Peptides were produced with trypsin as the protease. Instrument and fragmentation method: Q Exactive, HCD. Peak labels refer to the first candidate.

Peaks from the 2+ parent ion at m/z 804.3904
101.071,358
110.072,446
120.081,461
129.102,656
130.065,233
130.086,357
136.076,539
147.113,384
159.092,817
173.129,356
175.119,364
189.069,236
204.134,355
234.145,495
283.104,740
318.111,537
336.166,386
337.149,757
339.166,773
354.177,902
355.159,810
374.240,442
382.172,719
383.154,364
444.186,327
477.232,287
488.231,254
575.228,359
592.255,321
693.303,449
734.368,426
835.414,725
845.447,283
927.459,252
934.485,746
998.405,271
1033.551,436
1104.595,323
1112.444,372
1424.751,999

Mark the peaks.
147.113 y1, 204.134 y2, 374.240 y4, 734.368 y8, 835.414 y9, 934.485 y10, 1033.551 y11, 1104.595 y12, 189.069 b2, 318.111 b3, 575.228 b5, 129.102 y1-H2O, 130.086 y1-NH3, 444.186 internal GEWA, 159.092 imm. W

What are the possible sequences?
MGEWAVVTGSTDGIGK
Match probability: 99%
Alternatives: -

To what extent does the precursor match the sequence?
Theoretical m/z 804.3903; mass error +0.1 ppm.

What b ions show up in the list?
b2, b3 and b5.

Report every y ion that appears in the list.
y1, y2, y4, y8, y9, y10, y11 and y12.

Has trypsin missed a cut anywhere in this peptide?
Zero missed sites.